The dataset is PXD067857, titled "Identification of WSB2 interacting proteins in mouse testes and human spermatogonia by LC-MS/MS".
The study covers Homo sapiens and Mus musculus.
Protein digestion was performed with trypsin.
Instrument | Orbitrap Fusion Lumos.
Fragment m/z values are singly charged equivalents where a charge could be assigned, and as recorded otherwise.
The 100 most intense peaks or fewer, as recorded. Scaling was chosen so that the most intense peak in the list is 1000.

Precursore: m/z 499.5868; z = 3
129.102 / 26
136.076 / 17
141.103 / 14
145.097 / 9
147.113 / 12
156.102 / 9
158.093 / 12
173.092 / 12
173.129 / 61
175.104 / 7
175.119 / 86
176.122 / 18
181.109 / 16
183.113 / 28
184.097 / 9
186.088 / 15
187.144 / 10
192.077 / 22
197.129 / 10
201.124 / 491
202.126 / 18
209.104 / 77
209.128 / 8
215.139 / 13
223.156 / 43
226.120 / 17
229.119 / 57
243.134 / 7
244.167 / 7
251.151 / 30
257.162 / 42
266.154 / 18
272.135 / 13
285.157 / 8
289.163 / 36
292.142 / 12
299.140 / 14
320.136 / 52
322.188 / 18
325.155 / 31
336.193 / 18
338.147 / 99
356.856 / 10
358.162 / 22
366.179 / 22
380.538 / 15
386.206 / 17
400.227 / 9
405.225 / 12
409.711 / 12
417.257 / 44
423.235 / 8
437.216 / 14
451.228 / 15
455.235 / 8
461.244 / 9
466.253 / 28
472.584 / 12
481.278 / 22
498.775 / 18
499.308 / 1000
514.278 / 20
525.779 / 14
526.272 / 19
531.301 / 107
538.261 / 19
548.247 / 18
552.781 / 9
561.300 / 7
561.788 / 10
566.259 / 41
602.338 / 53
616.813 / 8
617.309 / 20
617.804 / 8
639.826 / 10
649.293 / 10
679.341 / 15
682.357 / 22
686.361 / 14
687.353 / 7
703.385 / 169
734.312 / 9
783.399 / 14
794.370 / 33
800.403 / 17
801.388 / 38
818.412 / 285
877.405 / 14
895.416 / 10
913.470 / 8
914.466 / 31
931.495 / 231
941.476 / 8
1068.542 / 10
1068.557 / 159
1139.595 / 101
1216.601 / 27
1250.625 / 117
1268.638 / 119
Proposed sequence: DLEAHIDTANKNR (confident, 99%)
Modifications: none
Protein's organism: Mus musculus
Observed mass: 1495.739 Da
Residues the ladder does not order: none
Interpreted peaks: 145.10 -> internal TA-CO, 158.09 -> y1-NH3, 173.09 -> internal TA, 175.12 -> y1, 176.12 -> y1 13C, 181.11 -> internal AH-CO, 186.09 -> internal AN, 201.12 -> a2, 202.13 -> a2 13C, 209.10 -> internal AH, 215.14 -> internal LE-CO, 223.16 -> internal HI-CO, 229.12 -> b2, 243.13 -> internal LE, 251.15 -> internal HI, 266.15 -> y4 2+, 272.14 -> y2-NH3, 289.16 -> y2, 320.14 -> internal EAH-H2O, 322.19 -> internal AHI, 338.15 -> internal EAH, 358.16 -> b3, 366.18 -> internal HID, 380.54 -> y10 3+, 400.23 -> y3-NH3, 409.71 -> y7 2+, 417.26 -> y3, 437.22 -> internal AHID, 451.23 -> internal LEAH, 461.24 -> y12 3+, 466.25 -> y8 2+, 514.28 -> y4-NH3, 525.78 -> y9-H2O 2+, 526.27 -> y9-NH3 2+, 531.30 -> y4, 538.26 -> a5, 548.25 -> b5-H2O, 561.30 -> y10-H2O 2+, 561.79 -> y10-NH3 2+, 566.26 -> b5, 602.34 -> y5, 679.34 -> b6, 682.36 -> y12-H2O 2+, 686.36 -> y6-NH3, 703.39 -> y6, 794.37 -> b7, 800.40 -> y7-H2O, 801.39 -> y7-NH3, 818.41 -> y7, 877.41 -> b8-H2O, 895.42 -> b8, 914.47 -> y8-NH3, 931.50 -> y8, 1068.56 -> y9, 1139.60 -> y10, 1250.63 -> y11-H2O, 1268.64 -> y11